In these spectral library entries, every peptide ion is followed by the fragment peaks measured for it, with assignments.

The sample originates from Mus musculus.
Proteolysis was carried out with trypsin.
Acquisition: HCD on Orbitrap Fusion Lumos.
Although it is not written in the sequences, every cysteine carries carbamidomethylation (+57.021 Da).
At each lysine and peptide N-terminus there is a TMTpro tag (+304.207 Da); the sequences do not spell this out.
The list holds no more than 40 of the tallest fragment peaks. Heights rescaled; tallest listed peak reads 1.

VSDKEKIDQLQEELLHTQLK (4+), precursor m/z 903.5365
m/z:110.071; intensity:0.46; ion:immonium H
m/z:178.255; intensity:0.16
m/z:178.265; intensity:0.24
m/z:230.170; intensity:0.46
m/z:239.114; intensity:0.14; ion:internal HT
m/z:305.214; intensity:0.26; ion:tag ion
m/z:388.287; intensity:0.13
m/z:404.284; intensity:0.25; ion:b_1
m/z:451.320; intensity:0.84; ion:y_1
m/z:456.784; intensity:0.27; ion:y_5-H2O++
m/z:465.789; intensity:0.25; ion:y_5++
m/z:506.796; intensity:0.22
m/z:551.319; intensity:0.18
m/z:551.821; intensity:0.21
m/z:564.405; intensity:0.56; ion:y_2
m/z:606.342; intensity:0.25; ion:b_3
m/z:610.039; intensity:0.17; ion:b_8+++
m/z:675.435; intensity:0.20; ion:y_3-NH3
m/z:692.463; intensity:0.44; ion:y_3
m/z:761.456; intensity:0.13
m/z:776.121; intensity:0.28; ion:b_12+++
m/z:793.511; intensity:1.00; ion:y_4
m/z:800.496; intensity:0.15; ion:b_6++
m/z:819.134; intensity:0.79; ion:b_13+++
m/z:856.829; intensity:0.47; ion:b_14+++
m/z:894.859; intensity:0.21
m/z:899.289; intensity:0.24
m/z:899.527; intensity:0.18
m/z:912.563; intensity:0.15; ion:y_5-H2O
m/z:914.555; intensity:0.42; ion:b_8++
m/z:930.570; intensity:0.53; ion:y_5
m/z:968.227; intensity:0.14
m/z:1035.125; intensity:0.14; ion:b_10++
m/z:1043.653; intensity:0.18; ion:y_6
m/z:1151.329; intensity:0.31
m/z:1163.673; intensity:0.14; ion:b_12++
m/z:1228.197; intensity:0.45; ion:b_13++
m/z:1284.738; intensity:0.22; ion:b_14++
m/z:1646.443; intensity:0.13
m/z:1652.444; intensity:0.17
Certainty: 99%

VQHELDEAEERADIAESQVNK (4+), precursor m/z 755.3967
m/z:101.071; intensity:0.09; ion:immonium Q
m/z:110.071; intensity:0.21; ion:immonium H
m/z:178.261; intensity:0.23
m/z:216.098; intensity:0.10; ion:internal SQ
m/z:230.170; intensity:0.10
m/z:305.215; intensity:0.15; ion:tag ion
m/z:321.207; intensity:0.06
m/z:335.204; intensity:0.26; ion:b_3++
m/z:385.728; intensity:0.11
m/z:388.288; intensity:0.19
m/z:399.725; intensity:0.58; ion:b_4++
m/z:404.283; intensity:0.15; ion:b_1
m/z:451.320; intensity:0.40; ion:y_1
m/z:456.267; intensity:0.13; ion:b_5++
m/z:513.781; intensity:0.25; ion:b_6++
m/z:532.342; intensity:0.41; ion:b_2
m/z:548.336; intensity:0.09; ion:y_2-NH3
m/z:565.363; intensity:1.00; ion:y_2
m/z:576.332; intensity:0.06
m/z:578.301; intensity:0.11; ion:b_7++
m/z:609.633; intensity:0.29; ion:b_13+++
m/z:647.328; intensity:0.11; ion:b_14+++
m/z:664.432; intensity:0.31; ion:y_3
m/z:669.402; intensity:0.07; ion:b_3
m/z:671.007; intensity:0.12; ion:b_15+++
m/z:714.021; intensity:0.15; ion:b_16+++
m/z:737.364; intensity:0.07
m/z:743.034; intensity:0.08; ion:b_17+++
m/z:771.401; intensity:0.07
m/z:913.946; intensity:0.32; ion:b_13++
m/z:970.488; intensity:0.18; ion:b_14++
m/z:1006.007; intensity:0.22; ion:b_15++
m/z:1026.556; intensity:0.08; ion:b_6
m/z:1055.033; intensity:0.07
m/z:1070.528; intensity:0.25; ion:b_16++
m/z:1105.041; intensity:0.14; ion:b_17-H2O++
m/z:1111.065; intensity:0.06; ion:y_17++
m/z:1114.045; intensity:0.13; ion:b_17++
m/z:1164.075; intensity:0.07
m/z:1178.074; intensity:0.15; ion:b_18++
Certainty: 99%

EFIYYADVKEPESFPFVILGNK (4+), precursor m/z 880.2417
m/z:120.081; intensity:0.09; ion:immonium F
m/z:136.076; intensity:0.25; ion:immonium Y
m/z:178.258; intensity:0.28
m/z:178.267; intensity:0.07
m/z:217.134; intensity:0.22; ion:internal FP-CO
m/z:227.103; intensity:0.07; ion:internal EP
m/z:230.171; intensity:0.13
m/z:245.129; intensity:0.29; ion:internal FP
m/z:296.124; intensity:0.06
m/z:305.215; intensity:0.10; ion:tag ion
m/z:316.202; intensity:0.06
m/z:344.198; intensity:0.19; ion:internal PFV
m/z:388.288; intensity:0.14
m/z:434.258; intensity:0.12; ion:b_1
m/z:443.193; intensity:0.07
m/z:451.320; intensity:0.22; ion:y_1
m/z:510.772; intensity:0.06
m/z:562.352; intensity:0.06; ion:internal KE
m/z:565.362; intensity:0.25; ion:y_2
m/z:581.327; intensity:0.10; ion:b_2
m/z:605.358; intensity:0.09; ion:y_3-NH3
m/z:622.385; intensity:1.00; ion:y_3
m/z:694.410; intensity:0.27; ion:b_3
m/z:735.469; intensity:0.34; ion:y_4
m/z:848.555; intensity:0.14; ion:y_5
m/z:857.472; intensity:0.45; ion:b_4
m/z:869.490; intensity:0.33; ion:b_9++
m/z:920.014; intensity:0.06
m/z:933.511; intensity:0.07
m/z:934.011; intensity:0.81; ion:b_10++
m/z:1020.539; intensity:0.08; ion:b_5
m/z:1047.057; intensity:0.11; ion:b_12++
m/z:1081.567; intensity:0.09; ion:b_13-H2O++
m/z:1090.576; intensity:0.15; ion:b_13++
m/z:1150.111; intensity:0.10
m/z:1155.102; intensity:0.22; ion:b_14-H2O++
m/z:1164.111; intensity:0.16; ion:b_14++
m/z:1206.606; intensity:0.16; ion:b_7
m/z:1286.674; intensity:0.09
m/z:1305.672; intensity:0.06; ion:b_8
Certainty: 99%

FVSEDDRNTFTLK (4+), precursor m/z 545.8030
m/z:120.081; intensity:0.40; ion:immonium F
m/z:136.076; intensity:0.29
m/z:178.256; intensity:0.07
m/z:187.144; intensity:0.08
m/z:230.171; intensity:0.13
m/z:305.215; intensity:0.29; ion:tag ion
m/z:388.289; intensity:0.19
m/z:433.273; intensity:0.56
m/z:451.320; intensity:1.00; ion:y_1
m/z:452.283; intensity:0.34; ion:b_1
m/z:461.305; intensity:0.93
m/z:475.320; intensity:0.35
m/z:508.343; intensity:0.11
m/z:518.362; intensity:0.28
m/z:519.305; intensity:0.07
m/z:524.976; intensity:0.09
m/z:525.308; intensity:0.62
m/z:529.368; intensity:0.10
m/z:534.359; intensity:0.08
m/z:549.368; intensity:0.07
m/z:551.352; intensity:0.19; ion:b_2
m/z:564.404; intensity:0.33; ion:y_2
m/z:634.319; intensity:0.10; ion:b_8++
m/z:638.382; intensity:0.08; ion:b_3
m/z:647.442; intensity:0.07; ion:y_3-H2O
m/z:662.827; intensity:0.14
m/z:665.452; intensity:0.18; ion:y_3
m/z:670.843; intensity:0.19
m/z:675.833; intensity:0.14; ion:b_9-H2O++
m/z:684.841; intensity:0.32; ion:b_9++
m/z:744.377; intensity:0.13
m/z:749.402; intensity:0.27
m/z:758.375; intensity:0.17; ion:b_10++
m/z:764.411; intensity:0.35
m/z:786.889; intensity:0.08
m/z:799.892; intensity:0.21; ion:b_11-H2O++
m/z:808.898; intensity:0.10; ion:b_11++
m/z:882.453; intensity:0.11; ion:b_5
m/z:912.465; intensity:0.07
m/z:927.475; intensity:0.16
Certainty: 99%